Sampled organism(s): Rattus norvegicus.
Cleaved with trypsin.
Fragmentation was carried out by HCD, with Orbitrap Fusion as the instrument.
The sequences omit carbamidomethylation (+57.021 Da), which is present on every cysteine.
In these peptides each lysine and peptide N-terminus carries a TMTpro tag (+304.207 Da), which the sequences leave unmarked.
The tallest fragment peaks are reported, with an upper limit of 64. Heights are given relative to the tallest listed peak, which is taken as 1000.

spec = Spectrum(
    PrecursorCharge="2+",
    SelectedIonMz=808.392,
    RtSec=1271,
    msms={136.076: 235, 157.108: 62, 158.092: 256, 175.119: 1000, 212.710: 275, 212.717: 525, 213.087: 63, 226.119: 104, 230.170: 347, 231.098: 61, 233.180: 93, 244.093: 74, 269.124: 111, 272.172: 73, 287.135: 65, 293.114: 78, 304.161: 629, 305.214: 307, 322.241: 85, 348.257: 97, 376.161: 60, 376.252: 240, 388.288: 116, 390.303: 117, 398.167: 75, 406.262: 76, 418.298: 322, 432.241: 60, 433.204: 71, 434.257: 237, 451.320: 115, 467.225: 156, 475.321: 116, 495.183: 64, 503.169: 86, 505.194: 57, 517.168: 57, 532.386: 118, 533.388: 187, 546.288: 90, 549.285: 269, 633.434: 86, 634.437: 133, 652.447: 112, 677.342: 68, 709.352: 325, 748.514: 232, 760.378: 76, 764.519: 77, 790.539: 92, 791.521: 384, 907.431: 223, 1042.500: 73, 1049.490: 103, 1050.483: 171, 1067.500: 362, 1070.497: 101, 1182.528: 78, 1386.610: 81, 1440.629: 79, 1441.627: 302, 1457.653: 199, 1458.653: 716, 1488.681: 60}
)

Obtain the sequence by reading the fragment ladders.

At charge 2+, a precursor m/z of 808.392 gives a neutral mass of 1614.769 Da.

y series read C-terminus first; origin at water plus a proton (19.018):
y1 175.119: +156.101 = R
y2 304.161: +129.042 = E
y3 433.204: +129.043 = E
y4 546.288: +113.084 = L/I
y5 709.352: +163.064 = Y
y? 1067.500: +358.148 = a stretch of undetermined residues
y? 1182.528: +115.028 = D
Delta mass, final y ion to intact peptide (MH+): 433.25 = E with the terminal +304.21

The b ions, taken from the N-terminus, build up from a proton (1.007):
b1 434.257: +433.250 = E with the terminal +304.21
b2 549.285: +115.028 = D
b3 677.342: +128.057 = Q
b5 907.431: +230.089 = a gap that may be E + T, or M + V (this step gives no order)
b6 1070.497: +163.066 = Y

Result: EDQ{230.089}YLEER, incomplete where a mass is shown. Each L may be isoleucine.

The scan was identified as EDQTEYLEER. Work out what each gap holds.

- TE: calculated 230.090, observed 230.089
The whole peptide comes to 1614.770 Da, against 1614.769 measured.

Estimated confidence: 99%
Peaks accounted for:
175.12	y1
304.16	y2
1067.50	y8
709.35	y5
305.21	cleaved tag
549.29	b2
158.09	y1-NH3
434.26	b1
136.08	immonium Y
907.43	b5
1050.48	y8-NH3
1049.49	y8-H2O
1070.50	b6
546.29	y4
1182.53	y9
760.38	b4-H2O
406.26	a1
1042.50	a6
433.20	y3
677.34	b3
287.14	y2-NH3
157.11	y1-H2O